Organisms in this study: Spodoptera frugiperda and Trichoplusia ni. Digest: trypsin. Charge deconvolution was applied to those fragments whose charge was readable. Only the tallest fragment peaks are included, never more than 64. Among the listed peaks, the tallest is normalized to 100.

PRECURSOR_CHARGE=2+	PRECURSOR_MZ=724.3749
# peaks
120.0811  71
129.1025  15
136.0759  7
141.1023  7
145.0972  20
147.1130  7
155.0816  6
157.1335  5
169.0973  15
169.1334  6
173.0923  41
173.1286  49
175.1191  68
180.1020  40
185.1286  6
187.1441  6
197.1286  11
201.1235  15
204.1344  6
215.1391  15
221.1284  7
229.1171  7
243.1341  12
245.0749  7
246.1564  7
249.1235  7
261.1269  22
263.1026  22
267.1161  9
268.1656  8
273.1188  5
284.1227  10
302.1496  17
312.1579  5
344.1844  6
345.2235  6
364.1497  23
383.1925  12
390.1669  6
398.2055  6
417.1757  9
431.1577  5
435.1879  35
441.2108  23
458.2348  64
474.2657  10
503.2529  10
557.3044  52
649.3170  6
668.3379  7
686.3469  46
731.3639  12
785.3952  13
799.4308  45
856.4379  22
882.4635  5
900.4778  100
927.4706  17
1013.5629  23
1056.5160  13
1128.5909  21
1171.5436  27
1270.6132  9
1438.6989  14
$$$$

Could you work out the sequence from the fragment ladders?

Precursor record: m/z 724.3749 | charge 2+ | neutral mass 1446.735 Da.

y series | from C-terminus | start H2O + H+ (19.018):
y1 175.1191: +156.1013 = R
y? 458.2348: +283.1157 = tentatively P + W, order unknown
y? 557.3044: +99.0696 = V
y? 686.3469: +129.0425 = E
y? 799.4308: +113.0839 = L/I
y? 900.4778: +101.0470 = T
y? 1013.5629: +113.0851 = L/I
y? 1128.5909: +115.0280 = D
Subtract the last y ion from the whole peptide (MH+): 319.15 = tentatively R + Y, order unknown

The b series goes from the N-terminus, and its starting value is a proton (1.007):
b2 173.0923: +172.0850 = tentatively A + T, order unknown
b4 435.1879: +262.0956 = tentatively D + F, or M + M, order unknown
b6 649.3170: +214.1291 = tentatively L/I + T, order unknown

Across the two ladders, b 173.0923 to the complement of y 1128.5909: 147.07 = F

Partial sequence: [172.0850]FDLTLEV[283.1157]R. I and L are not distinguished.

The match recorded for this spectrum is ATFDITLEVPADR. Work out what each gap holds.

172.0850: AT, 172.085 by calculation
283.1157: PAD, 283.117 by calculation
Whole peptide: calculated 1446.735 Da, measured 1446.735.

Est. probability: 0.99
Ion assignments: 175.1191: y1; 458.2348: y4; 557.3044: y5; 686.3469: y6; 799.4308: y7; 900.4778: y8; 1013.5629: y9; 1128.5909: y10; 173.0923: b2; 435.1879: b4; 649.3170: b6; 273.1188: y2-NH3; 441.2108: y4-NH3; 668.3379: y6-H2O; 882.4635: y8-H2O; 155.0816: b2-H2O; 302.1496: b3-H2O; 417.1757: b4-H2O; 145.0972: a2; 141.1023: int PA-CO; 169.0973: int PA; 169.1334: int VP-CO; 187.1441: int IT-CO; 197.1286: int VP; 201.1235: int DI-CO; 215.1391: int IT; 221.1284: int TF-CO; 229.1171: int DI; 243.1341: int LE; 249.1235: int TF; 263.1026: int FD; 268.1656: int VPA; 284.1227: int PAD; 344.1844: int TLE; 364.1497: int TFD; 383.1925: int VPAD; 120.0811: imm F